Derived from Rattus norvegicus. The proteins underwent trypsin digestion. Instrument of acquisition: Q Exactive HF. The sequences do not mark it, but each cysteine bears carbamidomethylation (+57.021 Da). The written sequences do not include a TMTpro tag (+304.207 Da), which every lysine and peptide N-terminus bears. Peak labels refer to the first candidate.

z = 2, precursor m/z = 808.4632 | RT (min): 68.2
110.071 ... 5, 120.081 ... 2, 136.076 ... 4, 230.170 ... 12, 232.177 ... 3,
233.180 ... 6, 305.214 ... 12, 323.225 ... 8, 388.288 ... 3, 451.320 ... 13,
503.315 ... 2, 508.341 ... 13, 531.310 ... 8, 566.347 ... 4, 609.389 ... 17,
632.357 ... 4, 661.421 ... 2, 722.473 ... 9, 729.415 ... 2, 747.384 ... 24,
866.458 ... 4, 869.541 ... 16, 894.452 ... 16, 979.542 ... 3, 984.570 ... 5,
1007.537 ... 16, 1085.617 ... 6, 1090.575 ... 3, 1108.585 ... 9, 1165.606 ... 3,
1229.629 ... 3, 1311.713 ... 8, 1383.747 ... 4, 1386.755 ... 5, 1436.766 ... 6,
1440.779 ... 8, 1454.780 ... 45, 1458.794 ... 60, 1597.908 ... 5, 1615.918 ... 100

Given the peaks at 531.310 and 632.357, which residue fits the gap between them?
The separation is 101.047, consistent with threonine (T) at residue mass 101.048.

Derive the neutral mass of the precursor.
That works out to 1614.912 Da: (m/z − 1.00728) × 2.

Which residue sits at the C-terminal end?
Lysine (K)

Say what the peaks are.
451.320 → y1 +K
508.341 → y2 +G
609.389 → y3 +T
722.473 → y4 +L
869.541 → y5 +F
984.570 → y6 +D
1085.617 → y7 +T
531.310 → b2 +PE
632.357 → b3 +T
747.384 → b4 +D
894.452 → b5 +F
1007.537 → b6 +L
1108.585 → b7 +T
1165.606 → b8 +G
1090.575 → b7-H2O
503.315 → a2
866.458 → a5
979.542 → a6
1615.918 → parent
120.081 → Imm-F
305.214 → cleaved tag

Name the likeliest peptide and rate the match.
  PETDFLTGK | 0.99